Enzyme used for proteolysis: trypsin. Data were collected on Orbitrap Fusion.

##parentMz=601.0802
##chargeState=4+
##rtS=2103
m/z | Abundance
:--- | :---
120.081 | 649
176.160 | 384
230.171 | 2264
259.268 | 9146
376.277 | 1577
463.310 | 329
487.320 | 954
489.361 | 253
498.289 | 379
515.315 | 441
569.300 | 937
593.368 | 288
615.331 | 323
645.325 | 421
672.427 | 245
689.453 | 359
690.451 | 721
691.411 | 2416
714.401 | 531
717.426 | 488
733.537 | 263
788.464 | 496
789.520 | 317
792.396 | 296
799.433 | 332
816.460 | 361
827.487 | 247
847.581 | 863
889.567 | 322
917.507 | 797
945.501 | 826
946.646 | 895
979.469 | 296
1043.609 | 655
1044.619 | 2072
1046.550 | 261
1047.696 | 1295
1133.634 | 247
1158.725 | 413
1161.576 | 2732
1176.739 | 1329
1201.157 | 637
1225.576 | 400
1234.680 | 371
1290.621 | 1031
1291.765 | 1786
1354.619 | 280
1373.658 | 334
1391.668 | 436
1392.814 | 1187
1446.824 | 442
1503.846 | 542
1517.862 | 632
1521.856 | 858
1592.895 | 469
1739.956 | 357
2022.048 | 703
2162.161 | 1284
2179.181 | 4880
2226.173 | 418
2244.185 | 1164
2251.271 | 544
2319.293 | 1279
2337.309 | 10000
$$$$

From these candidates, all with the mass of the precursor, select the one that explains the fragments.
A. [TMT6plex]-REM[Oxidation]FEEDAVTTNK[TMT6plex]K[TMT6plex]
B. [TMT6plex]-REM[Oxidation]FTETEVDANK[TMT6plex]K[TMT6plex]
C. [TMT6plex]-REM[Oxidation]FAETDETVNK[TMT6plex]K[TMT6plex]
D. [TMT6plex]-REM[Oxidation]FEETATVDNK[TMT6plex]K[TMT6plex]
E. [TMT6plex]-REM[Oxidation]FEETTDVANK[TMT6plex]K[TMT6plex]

(C)
b and y ions with a match: 6 for A, 6 for B, 14 for C, 6 for D and 6 for E.

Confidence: 0.99
Annotated peaks:
  120.081 imm. F
  230.171 whole tag
  376.277 y1
  487.320 a2
  498.289 b2-NH3
  515.315 b2
  645.325 b3-NH3
  672.427 int TVNK[TMT6plex]
  733.537 y2
  792.396 b4-NH3
  816.460 b5-CH4SO
  847.581 y3
  945.501 b6-CH4SO
  946.646 y4
  1046.550 b7-CH4SO
  1047.696 y5
  1158.725 y6-H2O
  1161.576 b8-CH4SO
  1176.739 y6
  1201.157 precursor²⁺
  1225.576 b8
  1290.621 b9-CH4SO
  1291.765 y7
  1354.619 b9
  1391.668 b10-CH4SO
  1392.814 y8
  1503.846 y9-H2O
  1521.856 y9
  1592.895 y10
  1739.956 y11